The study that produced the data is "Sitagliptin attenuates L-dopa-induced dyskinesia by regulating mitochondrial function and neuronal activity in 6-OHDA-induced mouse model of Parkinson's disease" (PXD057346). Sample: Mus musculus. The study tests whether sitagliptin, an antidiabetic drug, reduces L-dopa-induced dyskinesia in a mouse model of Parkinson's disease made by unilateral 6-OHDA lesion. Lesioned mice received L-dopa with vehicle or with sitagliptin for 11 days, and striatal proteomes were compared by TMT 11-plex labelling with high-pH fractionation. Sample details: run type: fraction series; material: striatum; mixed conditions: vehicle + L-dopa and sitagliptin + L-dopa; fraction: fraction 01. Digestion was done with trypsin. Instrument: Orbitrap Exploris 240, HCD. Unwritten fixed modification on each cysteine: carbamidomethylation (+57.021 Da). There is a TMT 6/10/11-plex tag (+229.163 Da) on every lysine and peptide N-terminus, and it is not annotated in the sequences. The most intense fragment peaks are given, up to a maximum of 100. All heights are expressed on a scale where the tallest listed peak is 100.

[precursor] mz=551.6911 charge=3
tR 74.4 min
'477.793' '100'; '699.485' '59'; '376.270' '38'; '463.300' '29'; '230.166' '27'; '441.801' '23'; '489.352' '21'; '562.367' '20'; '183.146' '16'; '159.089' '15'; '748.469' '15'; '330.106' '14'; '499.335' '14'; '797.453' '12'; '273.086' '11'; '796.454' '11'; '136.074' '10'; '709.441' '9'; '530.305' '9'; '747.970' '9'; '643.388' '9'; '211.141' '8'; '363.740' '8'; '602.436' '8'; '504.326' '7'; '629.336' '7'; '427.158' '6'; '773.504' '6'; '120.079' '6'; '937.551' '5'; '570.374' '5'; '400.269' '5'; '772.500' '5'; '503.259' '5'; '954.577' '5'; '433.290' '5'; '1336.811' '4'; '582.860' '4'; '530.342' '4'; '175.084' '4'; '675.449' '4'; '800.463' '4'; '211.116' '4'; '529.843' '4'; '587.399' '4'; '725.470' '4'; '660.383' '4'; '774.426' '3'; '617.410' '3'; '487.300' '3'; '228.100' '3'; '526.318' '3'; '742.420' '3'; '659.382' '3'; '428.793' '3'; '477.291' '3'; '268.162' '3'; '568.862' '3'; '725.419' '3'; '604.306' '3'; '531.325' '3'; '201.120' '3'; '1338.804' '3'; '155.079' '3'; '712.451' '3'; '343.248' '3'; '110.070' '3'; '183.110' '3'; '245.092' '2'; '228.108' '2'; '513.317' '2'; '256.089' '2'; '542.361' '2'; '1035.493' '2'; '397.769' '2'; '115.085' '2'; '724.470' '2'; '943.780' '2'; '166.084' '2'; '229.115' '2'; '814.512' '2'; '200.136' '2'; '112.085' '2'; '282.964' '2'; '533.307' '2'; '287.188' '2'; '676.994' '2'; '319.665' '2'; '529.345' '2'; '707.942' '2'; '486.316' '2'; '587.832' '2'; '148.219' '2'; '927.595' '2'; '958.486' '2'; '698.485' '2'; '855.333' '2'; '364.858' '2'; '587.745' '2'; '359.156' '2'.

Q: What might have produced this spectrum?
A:
1) GLVARLDPLIK (confidence 0.99)

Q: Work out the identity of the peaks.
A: {"376.270": "y1", "489.352": "y2", "602.436": "y3", "699.485": "y4", "814.512": "y5", "927.595": "y6", "287.188": "b1", "400.269": "b2", "499.335": "b3", "570.374": "b4", "363.740": "b5 2+", "954.577": "b7", "477.793": "b7 2+", "526.318": "b8 2+", "582.860": "b9 2+", "568.862": "y8-H2O 2+", "709.441": "b5-NH3", "937.551": "b7-NH3", "112.085": "imm(R-NH3)", "230.166": "cleaved tag"}

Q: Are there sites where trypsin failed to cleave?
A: Count: 1. Location: after R5.

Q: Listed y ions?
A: y1, y2, y3, y4, y5 and y6.